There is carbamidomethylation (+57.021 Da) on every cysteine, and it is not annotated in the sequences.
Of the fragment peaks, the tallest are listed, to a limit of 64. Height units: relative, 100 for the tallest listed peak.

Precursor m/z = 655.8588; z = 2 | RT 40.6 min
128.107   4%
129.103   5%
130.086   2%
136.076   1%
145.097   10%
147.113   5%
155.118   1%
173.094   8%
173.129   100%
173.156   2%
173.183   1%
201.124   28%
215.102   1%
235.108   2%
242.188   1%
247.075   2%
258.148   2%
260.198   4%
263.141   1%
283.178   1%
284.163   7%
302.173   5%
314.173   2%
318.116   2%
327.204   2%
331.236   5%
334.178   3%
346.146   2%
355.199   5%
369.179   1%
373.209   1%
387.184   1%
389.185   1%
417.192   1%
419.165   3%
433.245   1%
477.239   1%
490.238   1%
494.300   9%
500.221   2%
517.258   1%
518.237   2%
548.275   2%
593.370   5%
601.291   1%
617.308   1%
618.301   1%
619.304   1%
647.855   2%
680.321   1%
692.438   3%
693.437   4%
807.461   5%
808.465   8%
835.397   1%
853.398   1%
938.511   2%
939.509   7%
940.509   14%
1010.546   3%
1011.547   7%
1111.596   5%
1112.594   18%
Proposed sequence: TVTAMDVVYALK - very strong, 99%
Elemental formula: C59H99N13O18S; Monoisotopic mass: 1309.6952 Da; Error: +6.0 ppm; Matched intensity: 68%; Bond coverage: 10 of 11; Neutral mass: 1309.703 Da
Peak assignments:
128.107   4% ?
129.103   5% y1-H2O+
130.086   2% y1-NH3+
136.076   1% immonium Y
145.097   10% TA-CO internal
147.113   5% y1+
155.118   1% ?
173.094   8% TA internal
173.129   100% a2+
173.156   2% ?
173.183   1% ?
201.124   28% b2+
215.102   1% DV internal
235.108   2% YA internal
242.188   1% y2-H2O+
247.075   2% MD internal
258.148   2% ?
260.198   4% y2+
263.141   1% VY internal
283.178   1% ?
284.163   7% b3-H2O+
302.173   5% b3+
314.173   2% DVV internal
318.116   2% AMD internal
327.204   2% ?
331.236   5% y3+
334.178   3% VYA internal
346.146   2% MDV internal
355.199   5% b4-H2O+
369.179   1% ?
373.209   1% b4+
387.184   1% ?
389.185   1% ?
417.192   1% ?
419.165   3% ?
433.245   1% VVYA internal
477.239   1% DVVY internal
490.238   1% ?
494.300   9% y4+
500.221   2% ?
517.258   1% ?
518.237   2% ?
548.275   2% ?
593.370   5% y5+
601.291   1% ?
617.308   1% ?
618.301   1% ?
619.304   1% ?
647.855   2% ?
680.321   1% ?
692.438   3% y6+
693.437   4% ?
807.461   5% y7+
808.465   8% ?
835.397   1% ?
853.398   1% ?
938.511   2% y8+
939.509   7% ?
940.509   14% ?
1010.546   3% ?
1011.547   7% ?
1111.596   5% ?
1112.594   18% ?

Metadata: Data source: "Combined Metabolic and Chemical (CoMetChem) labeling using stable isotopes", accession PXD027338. The sample is from Mus musculus. Sample details: strain: RAW 264.7; material: histones from macrophage cell nuclei; extract: acid extraction, chemical acetylation with 13C4,D6-acetic anhydride, tryptic digest; method: nano-LC-MS/MS, Orbitrap, DDA with inclusion list. The digesting enzyme was trypsin. Dissociation method: HCD.